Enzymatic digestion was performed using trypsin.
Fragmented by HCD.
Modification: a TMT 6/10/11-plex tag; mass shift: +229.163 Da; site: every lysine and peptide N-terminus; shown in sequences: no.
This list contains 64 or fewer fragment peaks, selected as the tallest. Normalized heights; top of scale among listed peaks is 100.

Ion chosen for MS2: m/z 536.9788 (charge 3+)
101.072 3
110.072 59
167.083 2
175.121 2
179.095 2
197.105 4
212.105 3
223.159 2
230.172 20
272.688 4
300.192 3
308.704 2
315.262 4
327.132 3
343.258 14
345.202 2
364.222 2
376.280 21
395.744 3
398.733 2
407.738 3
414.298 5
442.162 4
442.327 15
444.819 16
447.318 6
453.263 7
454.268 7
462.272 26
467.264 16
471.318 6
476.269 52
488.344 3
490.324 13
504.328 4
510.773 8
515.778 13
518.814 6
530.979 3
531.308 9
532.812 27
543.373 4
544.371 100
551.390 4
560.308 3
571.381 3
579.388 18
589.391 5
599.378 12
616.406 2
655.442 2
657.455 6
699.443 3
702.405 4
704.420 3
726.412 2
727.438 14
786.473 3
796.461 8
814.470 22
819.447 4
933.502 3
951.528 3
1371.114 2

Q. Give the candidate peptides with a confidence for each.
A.
  LVHPNDDVNK, 99%

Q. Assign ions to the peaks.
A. 110.072 (H immonium); 230.172 (intact tag); 315.262 (a1); 327.132 (internal PND); 343.258 (b1); 376.280 (y1); 395.744 (b5++); 442.162 (internal PNDD); 442.327 (b2); 453.263 (b6++); 490.324 (y2); 510.773 (b7++); 515.778 (y7++); 530.979 (prec-H2O+++); 531.308 (prec-NH3+++); 551.390 (a3); 560.308 (b8++); 571.381 (y3-H2O); 579.388 (b3); 589.391 (y3); 704.420 (y4); 819.447 (y5); 933.502 (y6)

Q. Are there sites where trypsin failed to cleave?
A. Missed sites: 0.

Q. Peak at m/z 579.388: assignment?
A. mz=579.388; ion=b3; description=the first 3 residues (LVH), charge 1+

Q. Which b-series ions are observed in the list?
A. b1, b2, b3, b5, b6, b7 and b8.